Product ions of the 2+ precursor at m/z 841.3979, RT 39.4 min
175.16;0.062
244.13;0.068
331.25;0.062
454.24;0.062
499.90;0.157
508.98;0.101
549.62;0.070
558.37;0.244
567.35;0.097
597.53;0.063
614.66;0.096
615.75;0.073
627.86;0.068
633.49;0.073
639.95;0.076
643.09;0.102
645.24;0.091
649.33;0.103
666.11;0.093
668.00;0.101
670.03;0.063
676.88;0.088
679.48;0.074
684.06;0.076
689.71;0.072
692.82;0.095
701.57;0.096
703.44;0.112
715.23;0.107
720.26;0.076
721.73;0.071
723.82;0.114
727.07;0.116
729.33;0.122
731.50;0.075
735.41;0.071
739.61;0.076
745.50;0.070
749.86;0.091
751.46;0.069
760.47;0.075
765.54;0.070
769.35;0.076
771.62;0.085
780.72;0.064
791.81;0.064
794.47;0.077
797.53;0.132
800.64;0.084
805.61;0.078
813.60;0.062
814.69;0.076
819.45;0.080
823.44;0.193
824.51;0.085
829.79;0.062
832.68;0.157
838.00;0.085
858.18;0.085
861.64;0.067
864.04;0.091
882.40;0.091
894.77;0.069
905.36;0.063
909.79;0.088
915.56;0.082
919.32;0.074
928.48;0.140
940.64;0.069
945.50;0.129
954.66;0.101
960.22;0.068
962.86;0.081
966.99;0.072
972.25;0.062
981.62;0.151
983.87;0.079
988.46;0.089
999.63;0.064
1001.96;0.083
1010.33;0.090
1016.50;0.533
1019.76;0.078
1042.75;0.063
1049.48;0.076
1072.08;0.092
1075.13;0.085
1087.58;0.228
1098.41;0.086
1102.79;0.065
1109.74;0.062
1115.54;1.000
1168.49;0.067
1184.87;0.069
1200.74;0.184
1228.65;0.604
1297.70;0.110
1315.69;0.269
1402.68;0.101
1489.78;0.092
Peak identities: 454.24 y5+, 567.35 y6+ +L, 729.33 b6+, 945.50 b8+ +ES, 1016.50 b9+ +A, 508.98 b9++, 1115.54 b10+ +V, 558.37 b10++, 1228.65 b11+ +L, 1315.69 b12+ +S, 1402.68 b13+ +S, 1489.78 b14+ +S, 175.16 y2-H2O+, 928.48 b8-NH3+, 1297.70 b12-H2O+, 988.46 a9+, 1087.58 a10+, 649.33 y7-NH3+ or b12-H2O++, 832.68 p-H2O++
Peptide candidates:
- LRQSEDESAVLSSSSS [99%]
Modifications: none; Monoisotopic mass: 1680.7802 Da; Precursor mass error: +0.6 ppm; Explained intensity: 38%; Cleavages seen: 8 of 15; From protein: Sperm-associated antigen 7 homolog (SPAG7, A0ABM5EJR6); Location: 217-232; Species: Pogona vitticeps; Neutral mass: 1680.781 Da; Residues the ladder does not order: L1-D6, E7-S8

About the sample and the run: Sample organism: Pogona vitticeps. Protein digestion was performed with trypsin. The data come from Orbitrap Fusion Lumos. MS2 resolution: low (0.5 m/z tolerance).